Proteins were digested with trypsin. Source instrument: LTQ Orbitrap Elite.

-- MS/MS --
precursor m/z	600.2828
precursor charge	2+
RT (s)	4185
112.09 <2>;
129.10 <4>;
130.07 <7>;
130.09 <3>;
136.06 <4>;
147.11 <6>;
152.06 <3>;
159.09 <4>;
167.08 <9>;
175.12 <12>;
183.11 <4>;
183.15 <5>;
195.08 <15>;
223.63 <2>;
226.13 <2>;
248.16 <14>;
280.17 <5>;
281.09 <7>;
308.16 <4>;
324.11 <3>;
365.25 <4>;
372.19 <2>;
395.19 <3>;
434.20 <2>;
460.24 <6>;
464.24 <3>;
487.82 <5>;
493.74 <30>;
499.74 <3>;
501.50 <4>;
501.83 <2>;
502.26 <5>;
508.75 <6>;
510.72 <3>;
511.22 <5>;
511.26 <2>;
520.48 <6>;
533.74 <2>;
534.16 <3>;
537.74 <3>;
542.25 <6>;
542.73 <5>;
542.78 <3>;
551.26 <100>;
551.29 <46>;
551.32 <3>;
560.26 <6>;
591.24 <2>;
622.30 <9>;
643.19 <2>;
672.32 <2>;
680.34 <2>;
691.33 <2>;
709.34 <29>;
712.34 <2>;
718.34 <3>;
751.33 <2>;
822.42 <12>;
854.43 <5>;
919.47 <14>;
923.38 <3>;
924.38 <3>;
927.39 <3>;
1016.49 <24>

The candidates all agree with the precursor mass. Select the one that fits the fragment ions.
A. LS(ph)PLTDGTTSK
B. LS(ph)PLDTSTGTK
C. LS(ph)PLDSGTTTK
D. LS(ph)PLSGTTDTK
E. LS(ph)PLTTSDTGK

Final answer: D, LS(ph)PLSGTTDTK. Matched b and y ions: 6 for A, 7 for B, 7 for C, 9 for D and 6 for E.

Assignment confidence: firm
Identified fragments: 147.11 is y1 +K; 248.16 is y2 +T; 464.24 is y4 +TD; 622.30 is y6 +GT; 709.34 is y7 +S; 822.42 is y8 +L; 919.47 is y9 +P; 460.24 is y9(2+); 281.09 is b2 +LS(ph); 129.10 is y1-H2O; 130.09 is y1-NH3; 691.33 is y7-H2O; 183.11 is b2-H3PO4; 280.17 is b3-H3PO4; 854.43 is b9-H3PO4; 551.29 is precursor-H3PO4(2+)